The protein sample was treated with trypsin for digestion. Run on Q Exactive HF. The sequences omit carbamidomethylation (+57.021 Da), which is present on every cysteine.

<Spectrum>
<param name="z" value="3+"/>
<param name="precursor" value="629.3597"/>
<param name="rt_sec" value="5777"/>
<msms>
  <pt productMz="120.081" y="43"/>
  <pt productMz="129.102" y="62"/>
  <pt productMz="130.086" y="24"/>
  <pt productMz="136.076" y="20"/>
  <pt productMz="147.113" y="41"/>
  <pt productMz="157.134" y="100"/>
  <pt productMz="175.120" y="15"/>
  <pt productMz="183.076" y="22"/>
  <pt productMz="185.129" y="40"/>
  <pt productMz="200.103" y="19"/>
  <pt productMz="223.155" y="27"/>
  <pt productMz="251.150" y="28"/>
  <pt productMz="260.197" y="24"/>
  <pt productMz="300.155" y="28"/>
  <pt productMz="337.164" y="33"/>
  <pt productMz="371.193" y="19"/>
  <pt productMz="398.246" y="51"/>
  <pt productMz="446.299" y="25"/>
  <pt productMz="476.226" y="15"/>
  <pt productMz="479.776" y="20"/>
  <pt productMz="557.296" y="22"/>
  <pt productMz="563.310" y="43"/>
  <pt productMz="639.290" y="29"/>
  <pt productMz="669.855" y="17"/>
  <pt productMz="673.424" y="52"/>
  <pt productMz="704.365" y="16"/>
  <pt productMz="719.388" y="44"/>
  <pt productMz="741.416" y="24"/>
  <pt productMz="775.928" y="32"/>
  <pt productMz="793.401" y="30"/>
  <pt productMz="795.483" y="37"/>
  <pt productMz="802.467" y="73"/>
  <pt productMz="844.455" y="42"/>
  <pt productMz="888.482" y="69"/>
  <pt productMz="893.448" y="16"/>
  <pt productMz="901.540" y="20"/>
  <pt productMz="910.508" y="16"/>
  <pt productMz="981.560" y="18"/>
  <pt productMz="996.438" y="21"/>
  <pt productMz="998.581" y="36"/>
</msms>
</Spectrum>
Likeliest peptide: ALDALKEFPVDGALSVLK
P(correct): 0.99
Mods: none
Calculated monoisotopic mass: 1885.0561 Da
Mass error: +0.6 ppm
Cleavages seen: 10 of 17
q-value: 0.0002
Measured neutral mass: 1885.057 Da
Fragment matches:
- 120.081: imm(F)
- 129.102: y1-H2O
- 130.086: y1-NH3
- 147.113: y1
- 157.134: a2
- 185.129: b2
- 260.197: y2
- 300.155: b3
- 371.193: b4
- 446.299: y4
- 741.416: b7
- 802.467: y8
- 888.482: b8
- 901.540: y9
- 981.560: y10-NH3
- 998.581: y10